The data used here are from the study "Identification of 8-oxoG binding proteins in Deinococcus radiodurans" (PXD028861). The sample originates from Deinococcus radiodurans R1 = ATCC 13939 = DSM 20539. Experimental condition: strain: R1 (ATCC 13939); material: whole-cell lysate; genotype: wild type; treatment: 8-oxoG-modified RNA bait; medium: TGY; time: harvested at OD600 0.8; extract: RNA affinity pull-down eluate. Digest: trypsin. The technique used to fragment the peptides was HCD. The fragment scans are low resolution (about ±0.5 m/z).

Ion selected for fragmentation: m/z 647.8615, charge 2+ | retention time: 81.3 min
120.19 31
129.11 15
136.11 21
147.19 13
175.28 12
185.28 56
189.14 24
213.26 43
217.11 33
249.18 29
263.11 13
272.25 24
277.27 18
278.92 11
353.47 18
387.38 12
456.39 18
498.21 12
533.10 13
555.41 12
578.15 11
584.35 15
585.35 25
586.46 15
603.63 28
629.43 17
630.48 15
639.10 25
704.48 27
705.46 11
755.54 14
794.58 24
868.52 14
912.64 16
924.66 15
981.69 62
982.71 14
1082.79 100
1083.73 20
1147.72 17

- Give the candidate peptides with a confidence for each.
  VLTGGYTFALPR
Probability correct: 99%

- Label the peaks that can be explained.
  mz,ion
175.28,y(1)
272.25,y(2)
456.39,y(4)
704.48,y(6)
924.66,y(8)
981.69,y(9)
1082.79,y(10)
213.26,b(2)
533.10,y(10)-H2O++
185.28,a(2)
639.10,precursor-H2O++
120.19,imm(F)
136.11,imm(Y)
705.46,y(6) M+1
982.71,y(9) M+1
1083.73,y(10) M+1

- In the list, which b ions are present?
  b2.

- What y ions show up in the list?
  y1, y2, y4, y6, y8, y9 and y10.